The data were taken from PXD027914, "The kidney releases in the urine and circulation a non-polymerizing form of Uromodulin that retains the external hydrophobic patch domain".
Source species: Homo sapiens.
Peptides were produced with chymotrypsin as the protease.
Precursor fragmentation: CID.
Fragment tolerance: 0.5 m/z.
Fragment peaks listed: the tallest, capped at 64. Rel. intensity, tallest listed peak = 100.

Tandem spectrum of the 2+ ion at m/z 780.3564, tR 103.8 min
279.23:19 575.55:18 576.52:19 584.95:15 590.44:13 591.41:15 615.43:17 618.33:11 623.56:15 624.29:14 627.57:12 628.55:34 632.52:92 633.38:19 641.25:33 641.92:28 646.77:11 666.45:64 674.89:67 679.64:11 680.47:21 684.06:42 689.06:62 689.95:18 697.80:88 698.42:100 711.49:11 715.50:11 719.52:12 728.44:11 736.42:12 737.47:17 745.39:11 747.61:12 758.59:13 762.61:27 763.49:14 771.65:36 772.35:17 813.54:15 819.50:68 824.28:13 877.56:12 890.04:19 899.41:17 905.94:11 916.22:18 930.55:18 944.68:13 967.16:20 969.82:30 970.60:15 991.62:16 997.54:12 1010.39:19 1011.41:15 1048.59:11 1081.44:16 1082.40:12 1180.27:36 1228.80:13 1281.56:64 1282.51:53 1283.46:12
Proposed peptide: C[Carbamidomethyl]KAN[Deamidated]DSFGEASIIF
Confidence: 0.90
Modified residues: carbamidomethylation on C1 and deamidation on N4; Formula: C68H102N16O24S; Theoretical neutral mass: 1558.6974 Da; Error: +0.6 ppm; Intensity explained: 24%; Bonds covered: 6 of 13; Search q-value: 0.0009; Protein match: Low-density lipoprotein receptor-related protein 2 (LRP2, P98164); Species: Homo sapiens
Peak labels: 279.23 [y2]; 590.44 [b5]; 641.25 [b12^2]; 697.80 [b13^2]; 736.42 [y7]; 771.65 [p-H2O^2]; 824.28 [b7]; 1010.39 [b9]; 1011.41 [b9 iso1]; 1081.44 [b10]; 1082.40 [b10 iso1]; 1281.56 [b12]; 1282.51 [b12 iso1]